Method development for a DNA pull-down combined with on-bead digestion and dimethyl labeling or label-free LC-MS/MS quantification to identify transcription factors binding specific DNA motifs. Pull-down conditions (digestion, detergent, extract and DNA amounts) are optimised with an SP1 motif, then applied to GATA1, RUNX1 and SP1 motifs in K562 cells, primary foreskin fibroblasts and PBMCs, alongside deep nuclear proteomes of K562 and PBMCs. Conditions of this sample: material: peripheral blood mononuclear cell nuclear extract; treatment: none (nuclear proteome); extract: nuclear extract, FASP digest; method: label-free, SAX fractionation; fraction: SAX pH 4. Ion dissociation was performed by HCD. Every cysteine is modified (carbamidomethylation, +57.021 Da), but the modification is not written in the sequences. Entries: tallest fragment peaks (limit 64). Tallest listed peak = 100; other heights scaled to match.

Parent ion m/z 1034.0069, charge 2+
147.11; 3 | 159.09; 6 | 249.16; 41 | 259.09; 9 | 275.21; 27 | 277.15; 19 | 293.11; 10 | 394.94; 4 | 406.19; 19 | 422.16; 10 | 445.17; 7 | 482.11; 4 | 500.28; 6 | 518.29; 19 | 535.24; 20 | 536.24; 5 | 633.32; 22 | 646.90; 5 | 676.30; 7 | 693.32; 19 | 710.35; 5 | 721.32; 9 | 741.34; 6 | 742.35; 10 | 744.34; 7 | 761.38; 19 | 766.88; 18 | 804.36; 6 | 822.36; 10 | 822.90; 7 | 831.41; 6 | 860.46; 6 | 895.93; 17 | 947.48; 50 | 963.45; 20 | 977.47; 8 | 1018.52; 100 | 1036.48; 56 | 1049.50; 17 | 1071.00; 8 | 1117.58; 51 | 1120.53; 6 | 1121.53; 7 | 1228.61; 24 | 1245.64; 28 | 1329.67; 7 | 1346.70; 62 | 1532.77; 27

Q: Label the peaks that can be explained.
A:
  147.11 y_1 +K
  275.21 y_2 +K
  518.29 y_4 +QD
  633.32 y_5 +D
  761.38 y_6 +Q
  860.46 y_7 +V
  947.48 y_8 +S
  1018.52 y_9 +A
  1117.58 y_10 +V
  1245.64 y_11 +Q
  1346.70 y_12 +T
  1532.77 y_13 +W
  766.88 y_13++
  831.41 y_14++ +E
  895.93 y_15++ +E
  977.47 y_16++ +Y
  277.15 b_2 +LY
  406.19 b_3 +E
  535.24 b_4 +E
  721.32 b_5 +W
  822.36 b_6 +T
  1049.50 b_8 +QV
  1120.53 b_9 +A
  500.28 y_4-H2O
  744.34 y_6-NH3
  1228.61 y_11-NH3
  1329.67 y_12-NH3
  822.90 y_14-NH3++
  804.36 b_6-H2O
  249.16 a_2
  693.32 a_5
  259.09 internal-EE
  293.11 internal-YE
  422.16 internal-YEE
  445.17 internal-EEW
  159.09 Imm-W
  1121.53 b_9 13C

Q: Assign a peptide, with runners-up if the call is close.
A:
* LYEEWTQVASVQDQDKK (99%)

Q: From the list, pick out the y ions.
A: y1, y2, y4, y5, y6, y7, y8, y9, y10, y11, y12, y13, y14, y15 and y16.